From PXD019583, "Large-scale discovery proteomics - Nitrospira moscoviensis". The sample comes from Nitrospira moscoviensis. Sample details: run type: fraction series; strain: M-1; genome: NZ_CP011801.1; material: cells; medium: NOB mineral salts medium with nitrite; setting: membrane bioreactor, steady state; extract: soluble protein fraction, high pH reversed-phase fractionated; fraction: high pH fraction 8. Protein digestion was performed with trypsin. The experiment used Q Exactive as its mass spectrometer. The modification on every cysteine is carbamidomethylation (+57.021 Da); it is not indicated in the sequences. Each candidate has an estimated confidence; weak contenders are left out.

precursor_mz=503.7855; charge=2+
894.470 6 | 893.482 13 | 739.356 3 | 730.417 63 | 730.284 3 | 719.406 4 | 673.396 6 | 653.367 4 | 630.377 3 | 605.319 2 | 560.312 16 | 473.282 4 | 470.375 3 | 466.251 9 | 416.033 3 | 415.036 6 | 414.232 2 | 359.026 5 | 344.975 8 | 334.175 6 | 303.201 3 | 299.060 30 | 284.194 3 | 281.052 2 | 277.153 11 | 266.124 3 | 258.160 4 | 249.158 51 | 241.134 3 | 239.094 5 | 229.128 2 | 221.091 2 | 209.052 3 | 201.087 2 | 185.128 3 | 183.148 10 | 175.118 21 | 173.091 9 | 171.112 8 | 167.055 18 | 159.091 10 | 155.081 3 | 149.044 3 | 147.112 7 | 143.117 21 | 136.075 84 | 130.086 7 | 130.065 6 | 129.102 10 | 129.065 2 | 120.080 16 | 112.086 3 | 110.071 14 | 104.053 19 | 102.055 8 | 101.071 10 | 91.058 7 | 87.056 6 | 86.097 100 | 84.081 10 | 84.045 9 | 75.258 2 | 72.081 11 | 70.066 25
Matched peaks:
mz,ion
175.118,y1
473.282,y4
560.312,y5
673.396,y6
730.417,y7
893.482,y8
277.153,b2
334.175,b3
229.128,y2-NH3
249.158,a2
143.117,internal GL-CO
171.112,internal GL
185.128,internal IA
221.091,internal YG
86.097,immonium L/I
87.056,immonium N
112.086,immonium R-NH3
136.075,immonium Y
Suggested sequence: LYGLSNIAR - 0.99
Formula: C45H75N13O13
Monoisotopic mass: 1005.5607 Da
Error: -4.3 ppm
Intensity explained: 56%
Bonds covered: 6 of 8
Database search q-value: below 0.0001
From protein: ABC-type transport system, ATP-binding component (NITMOv2_3673, A0A0K2GGH9)
Residues: 105-113
Species: Nitrospira moscoviensis